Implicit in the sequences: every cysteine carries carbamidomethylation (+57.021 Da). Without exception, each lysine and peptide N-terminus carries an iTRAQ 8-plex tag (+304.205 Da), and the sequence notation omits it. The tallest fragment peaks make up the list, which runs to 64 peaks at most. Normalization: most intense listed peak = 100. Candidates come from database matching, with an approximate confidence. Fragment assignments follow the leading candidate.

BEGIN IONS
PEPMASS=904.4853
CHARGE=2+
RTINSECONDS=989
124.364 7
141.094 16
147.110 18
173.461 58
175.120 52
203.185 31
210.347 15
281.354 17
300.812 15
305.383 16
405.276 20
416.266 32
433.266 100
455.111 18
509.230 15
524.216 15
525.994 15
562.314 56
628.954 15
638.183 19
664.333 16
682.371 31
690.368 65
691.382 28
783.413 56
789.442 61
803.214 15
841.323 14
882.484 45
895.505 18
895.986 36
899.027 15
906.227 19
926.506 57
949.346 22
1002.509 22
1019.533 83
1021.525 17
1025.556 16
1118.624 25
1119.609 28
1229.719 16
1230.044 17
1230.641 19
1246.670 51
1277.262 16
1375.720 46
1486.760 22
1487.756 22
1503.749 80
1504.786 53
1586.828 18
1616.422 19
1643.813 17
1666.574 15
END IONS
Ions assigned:
* 175.120 = y(1)
* 405.276 = a(1)
* 416.266 = y(3)
* 433.266 = b(1)
* 562.314 = b(2)
* 682.371 = y(5)
* 690.368 = b(3)
* 783.413 = y(6)
* 789.442 = b(4)
* 882.484 = y(7)
* 895.986 = parent-NH3²⁺
* 926.506 = b(5)
* 1002.509 = y(8)-NH3
* 1019.533 = y(8)
* 1025.556 = b(6)
* 1118.624 = y(9)
* 1246.670 = y(10)
* 1375.720 = y(11)
* 1503.749 = b(10)-NH3
Peptide: QEQVHVTHEQIR 0.99
Mods: only the fixed ones
Calculated mass: 1806.9643 Da
Precursor mass error: -4.6 ppm
Matched intensity: 57%
Bonds covered: 9 of 11
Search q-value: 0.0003
Neutral mass: 1806.956 Da

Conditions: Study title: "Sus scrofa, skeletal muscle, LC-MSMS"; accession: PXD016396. The specimen is from Sus scrofa domesticus. Sample conditions: run type: fraction series; strain: Duroc x Landrace x Large White crossbred; material: longissimus dorsi skeletal muscle; multiplexed diets: control (1.31% lysine), lysine deficiency (0.83% lysine), lysine rescue, pooled reference; fraction: 8. Proteins were digested with trypsin. Instrument: Orbitrap Fusion; fragmentation: HCD.